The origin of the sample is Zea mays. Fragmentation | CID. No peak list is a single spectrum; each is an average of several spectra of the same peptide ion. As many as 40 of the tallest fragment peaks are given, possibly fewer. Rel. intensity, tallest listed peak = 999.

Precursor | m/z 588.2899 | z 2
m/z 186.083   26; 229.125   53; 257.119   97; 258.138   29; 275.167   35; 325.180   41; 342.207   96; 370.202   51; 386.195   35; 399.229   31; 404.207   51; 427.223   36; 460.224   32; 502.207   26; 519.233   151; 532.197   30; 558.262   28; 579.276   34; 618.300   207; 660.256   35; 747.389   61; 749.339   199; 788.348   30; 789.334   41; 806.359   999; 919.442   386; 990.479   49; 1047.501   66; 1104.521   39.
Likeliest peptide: AGGALGMVDEQK
How sure: 0.99
PTMs: none
Bond coverage: 10 of 11
Order taken from the database: Q11-K12
Ion assignments: 806.359 (y7), 919.442 (y8), 618.300 (y5), 749.339 (y6), 519.233 (y4), 257.119 (b4), 342.207 (a5), 1047.501 (y10), 229.125 (a4), 404.207 (y3), 370.202 (b5), 990.479 (y9), 789.334 (y7-NH3), 1104.521 (y11), 427.223 (b6), 275.167 (y2), 386.195 (y3-H2O), 579.276 (prec-H2O²⁺), 460.224 (y8²⁺), 399.229 (a6), 788.348 (y7-H2O), 258.138 (y2-NH3), 558.262 (b7), 186.083 (b3), 502.207 (y4-NH3)